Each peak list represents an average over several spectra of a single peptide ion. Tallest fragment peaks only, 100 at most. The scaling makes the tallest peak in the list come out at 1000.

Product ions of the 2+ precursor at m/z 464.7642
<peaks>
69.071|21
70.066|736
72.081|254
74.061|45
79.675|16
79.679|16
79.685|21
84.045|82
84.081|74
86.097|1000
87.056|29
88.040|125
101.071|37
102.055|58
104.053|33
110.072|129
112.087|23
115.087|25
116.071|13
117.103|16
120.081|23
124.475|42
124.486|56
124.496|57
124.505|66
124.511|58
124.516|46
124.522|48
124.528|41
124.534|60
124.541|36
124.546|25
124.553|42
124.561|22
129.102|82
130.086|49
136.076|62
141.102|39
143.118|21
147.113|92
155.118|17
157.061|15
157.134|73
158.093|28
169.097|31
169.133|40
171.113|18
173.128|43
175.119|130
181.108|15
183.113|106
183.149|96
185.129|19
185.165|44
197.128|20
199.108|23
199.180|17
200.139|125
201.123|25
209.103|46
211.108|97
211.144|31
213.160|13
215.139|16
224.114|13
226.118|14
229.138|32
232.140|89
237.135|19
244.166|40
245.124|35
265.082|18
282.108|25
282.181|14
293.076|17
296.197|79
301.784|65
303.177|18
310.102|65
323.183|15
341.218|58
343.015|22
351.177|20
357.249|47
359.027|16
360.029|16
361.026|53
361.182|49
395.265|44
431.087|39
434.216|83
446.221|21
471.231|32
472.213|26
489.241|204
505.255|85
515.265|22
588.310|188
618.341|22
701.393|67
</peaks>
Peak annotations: {"175.119": "y1 +R", "232.140": "y2 +G", "361.182": "y3 +E", "489.241": "y4 +Q", "245.124": "y4²⁺", "588.310": "y5 +V", "701.393": "y6 +I", "341.218": "b3 +LNI", "158.093": "y1-NH3", "471.231": "y4-H2O", "472.213": "y4-NH3", "211.108": "b2-NH3", "200.139": "a2", "72.081": "immonium V", "84.045": "immonium E-H2O", "86.097": "immonium L/I", "87.056": "immonium N", "101.071": "immonium Q", "102.055": "immonium E", "112.087": "immonium R-NH3"}
Peptide call: LNIVQEGR
P(correct): 99%
PTMs: none | Molecular formula: C39H69N13O13 | Share of listed intensity explained: 40% | Source protein: Acetate CoA-transferase YdiF (ydiF, P37766) | Protein positions: 432-439 | Taxon: Escherichia coli | Residues the ladder does not order: L1-N2

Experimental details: The sample originates from Escherichia coli. The fragments were produced by HCD.